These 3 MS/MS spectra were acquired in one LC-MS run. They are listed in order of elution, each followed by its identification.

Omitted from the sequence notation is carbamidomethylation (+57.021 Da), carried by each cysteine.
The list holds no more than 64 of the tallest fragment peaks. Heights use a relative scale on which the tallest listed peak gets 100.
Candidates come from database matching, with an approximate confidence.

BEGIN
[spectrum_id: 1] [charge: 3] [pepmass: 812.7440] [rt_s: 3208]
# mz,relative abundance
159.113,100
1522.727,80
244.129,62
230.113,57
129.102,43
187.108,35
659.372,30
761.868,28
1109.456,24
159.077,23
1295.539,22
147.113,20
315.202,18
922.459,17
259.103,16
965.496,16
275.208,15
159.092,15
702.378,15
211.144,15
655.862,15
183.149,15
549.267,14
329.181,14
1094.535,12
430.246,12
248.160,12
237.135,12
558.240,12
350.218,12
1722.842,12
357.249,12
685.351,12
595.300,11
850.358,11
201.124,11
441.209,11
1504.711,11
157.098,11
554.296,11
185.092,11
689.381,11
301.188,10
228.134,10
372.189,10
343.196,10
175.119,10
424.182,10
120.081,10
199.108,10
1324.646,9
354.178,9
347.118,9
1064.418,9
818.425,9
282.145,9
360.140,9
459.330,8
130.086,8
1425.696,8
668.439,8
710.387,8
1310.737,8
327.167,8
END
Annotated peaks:
ion	m/z
imm F	120.081
y1-H2O	129.102
y1-NH3	130.086
y1	147.113
internal VG	157.098
a2	159.113
internal LP-CO	183.149
b2	187.108
internal PT	199.108
internal LS	201.124
internal LP	211.144
internal NL	228.134
b3	244.129
internal SGN	259.103
y2	275.208
a4	315.202
b4	343.196
internal TEE	360.140
internal SGNL	372.189
y4	459.330
internal PTTEE	558.240
y6	689.381
y13++	761.868
y7	818.425
y8	965.496
y9	1094.535
y13-H2O	1504.711
y13	1522.727
y15	1722.842
Candidate sequences:
1) SVGVSGNLSLPTTEEFEDDAIKK, 99%

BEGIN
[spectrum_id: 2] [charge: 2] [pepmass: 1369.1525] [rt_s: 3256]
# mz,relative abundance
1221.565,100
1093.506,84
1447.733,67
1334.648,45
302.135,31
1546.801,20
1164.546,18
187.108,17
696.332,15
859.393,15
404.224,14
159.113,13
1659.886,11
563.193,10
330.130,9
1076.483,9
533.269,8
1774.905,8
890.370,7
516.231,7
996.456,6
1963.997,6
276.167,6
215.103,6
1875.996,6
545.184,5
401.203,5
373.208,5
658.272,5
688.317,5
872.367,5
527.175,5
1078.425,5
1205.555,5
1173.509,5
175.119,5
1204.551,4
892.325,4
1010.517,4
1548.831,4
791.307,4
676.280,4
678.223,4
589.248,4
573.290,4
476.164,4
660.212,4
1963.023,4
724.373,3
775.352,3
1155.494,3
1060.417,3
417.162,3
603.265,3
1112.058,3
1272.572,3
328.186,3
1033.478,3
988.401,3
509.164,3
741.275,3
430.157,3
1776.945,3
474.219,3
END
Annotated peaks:
ion	m/z
a2	159.113
y1	175.119
b2	187.108
internal VD	215.103
y2	276.167
b3	302.135
internal DLV	328.186
internal DVD	330.130
a4	373.208
b4	401.203
y3	404.224
internal DVDS	417.162
b5	516.231
y4	533.269
b6	603.265
y5	696.332
y12++	724.373
y6	859.393
y7	996.456
y18++	1010.517
b11-H2O	1060.417
y8-NH3	1076.483
b11	1078.425
y8	1093.506
y9	1164.546
y10-NH3	1204.551
y10-NH3 iso1	1205.555
y10	1221.565
b13-H2O	1272.572
y11	1334.648
y12	1447.733
y13	1546.801
y14	1659.886
y15	1774.905
Candidate sequences:
1) SVDVDSN[Deamidated]GSTDLVLIGAPHYYEQTR, 99%

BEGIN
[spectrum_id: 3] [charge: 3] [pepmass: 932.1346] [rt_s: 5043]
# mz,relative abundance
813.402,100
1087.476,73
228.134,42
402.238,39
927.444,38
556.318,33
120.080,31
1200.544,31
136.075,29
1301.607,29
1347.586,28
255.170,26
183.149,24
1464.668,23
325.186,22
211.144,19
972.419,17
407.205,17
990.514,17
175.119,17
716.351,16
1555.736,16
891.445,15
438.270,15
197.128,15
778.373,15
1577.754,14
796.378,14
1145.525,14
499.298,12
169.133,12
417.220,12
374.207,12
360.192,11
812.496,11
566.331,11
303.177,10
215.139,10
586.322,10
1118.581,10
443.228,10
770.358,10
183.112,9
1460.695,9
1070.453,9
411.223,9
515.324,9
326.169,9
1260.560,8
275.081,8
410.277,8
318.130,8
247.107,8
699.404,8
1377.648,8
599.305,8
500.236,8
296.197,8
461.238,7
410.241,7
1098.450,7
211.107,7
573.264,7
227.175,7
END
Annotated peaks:
ion	m/z
imm Y	136.075
internal PV-CO	169.133
y1	175.119
internal PI-CO	183.149
internal PV	197.128
b2-NH3	211.107
internal PI	211.144
internal IT	215.139
b2	228.134
internal CN	275.081
y2	303.177
internal TTD	318.130
b3	325.186
internal PIY	374.207
y7++	407.205
a4	410.277
b4	438.270
internal PIYS	461.238
y4	499.298
y5	556.318
y6	716.351
y7-NH3	796.378
y7	813.402
y8	927.444
y9-NH3	1070.453
y9	1087.476
b10	1118.581
y11	1301.607
y12	1464.668
y13	1577.754
Candidate sequences:
1) LNPIYSITTDVLYTICNPCGPVQR, 99%

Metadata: The sample was obtained from Homo sapiens. Recorded for this sample: clinical group: histologically normal; time: adult; material: monocytes; extract: basic reversed-phase peptide fractionation; method: basic reversed-phase fractionation, LTQ Orbitrap Elite; fraction: 06. Fragmentation was carried out by HCD.